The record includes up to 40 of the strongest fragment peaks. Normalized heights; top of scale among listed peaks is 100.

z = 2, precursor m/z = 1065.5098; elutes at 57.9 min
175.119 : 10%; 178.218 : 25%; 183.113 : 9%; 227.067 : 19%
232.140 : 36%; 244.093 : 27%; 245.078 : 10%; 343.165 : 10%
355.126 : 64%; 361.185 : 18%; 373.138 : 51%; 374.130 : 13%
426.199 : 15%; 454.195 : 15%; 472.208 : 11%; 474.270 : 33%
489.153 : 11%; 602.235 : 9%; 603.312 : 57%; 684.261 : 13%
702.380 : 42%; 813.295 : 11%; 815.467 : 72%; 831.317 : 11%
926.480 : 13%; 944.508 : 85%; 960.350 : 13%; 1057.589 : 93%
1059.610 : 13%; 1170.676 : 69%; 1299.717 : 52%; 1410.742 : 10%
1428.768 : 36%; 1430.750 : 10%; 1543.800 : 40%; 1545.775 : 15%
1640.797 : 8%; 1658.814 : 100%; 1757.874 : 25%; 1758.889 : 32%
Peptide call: EDQVDDEELLELVELEGR, probability 0.99
Molecular formula: C89H144N22O38 | Matched intensity: 89% | Cleavages seen: 16 of 17 | Neutral mass: 2129.005 Da | Residues the ladder does not order: E1-D2
Ion assignments: 175.12 is y_1, 227.07 is b_2-H2O, 232.14 is y_2, 244.09 is internal-DQ, 245.08 is b_2, 343.17 is internal-DQV, 355.13 is b_3-H2O, 361.19 is y_3, 373.14 is b_3, 454.20 is b_4-H2O, 472.21 is b_4, 474.27 is y_4, 603.31 is y_5, 702.38 is y_6, 813.30 is b_7-H2O, 815.47 is y_7, 831.32 is b_7, 926.48 is y_8-H2O, 944.51 is y_8, 960.35 is b_8, 1057.59 is y_9, 1170.68 is y_10, 1299.72 is y_11, 1410.74 is y_12-H2O, 1428.77 is y_12, 1543.80 is y_13, 1640.80 is y_14-H2O, 1658.81 is y_14, 1757.87 is y_15, 1758.89 is y_15 M+1

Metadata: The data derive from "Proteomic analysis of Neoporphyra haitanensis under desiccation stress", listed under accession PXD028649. The analysed material came from Pyropia haitanensis. Recorded for this sample: material: thalli; treatment: hydrated (control). Proteins were cut into peptides with trypsin. The mass spectrometer used was Orbitrap Fusion Lumos, with HCD as the fragmentation method.